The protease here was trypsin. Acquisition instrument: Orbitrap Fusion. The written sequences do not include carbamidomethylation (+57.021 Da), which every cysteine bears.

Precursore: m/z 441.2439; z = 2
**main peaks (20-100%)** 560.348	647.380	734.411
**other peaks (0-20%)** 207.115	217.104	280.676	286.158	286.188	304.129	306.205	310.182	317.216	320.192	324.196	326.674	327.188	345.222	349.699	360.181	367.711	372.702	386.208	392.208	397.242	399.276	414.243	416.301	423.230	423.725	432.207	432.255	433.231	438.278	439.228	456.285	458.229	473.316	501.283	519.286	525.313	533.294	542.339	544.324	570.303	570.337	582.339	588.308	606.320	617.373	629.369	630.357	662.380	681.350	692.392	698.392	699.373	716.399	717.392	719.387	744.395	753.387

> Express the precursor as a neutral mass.
It is 880.473 Da, since (m/z − 1.00728) × 2 gives that value.

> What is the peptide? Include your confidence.
1. FSSSGLRK 99%

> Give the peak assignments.
y7: 734.411
y6: 647.380
y5: 560.348
y4: 473.316
y7-H2O: 716.399
y7-NH3: 717.392
y6-NH3: 630.357
y6²⁺: 324.196
y7²⁺: 367.711
y6-H2O: 629.369
y2-NH3: 286.188
y5-H2O: 542.339
y3: 416.301
y3-NH3: 399.276
a2: 207.115
y5²⁺: 280.676
y4-NH3: 456.285
b3-H2O: 304.129
SGLR internal: 414.243

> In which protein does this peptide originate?
Glycerol-3-phosphate cytidylyltransferase (tagD, A0AAC9D322, Flavobacterium anhuiense), residues 128 to 135 (not unique: other genes encoding it, 1).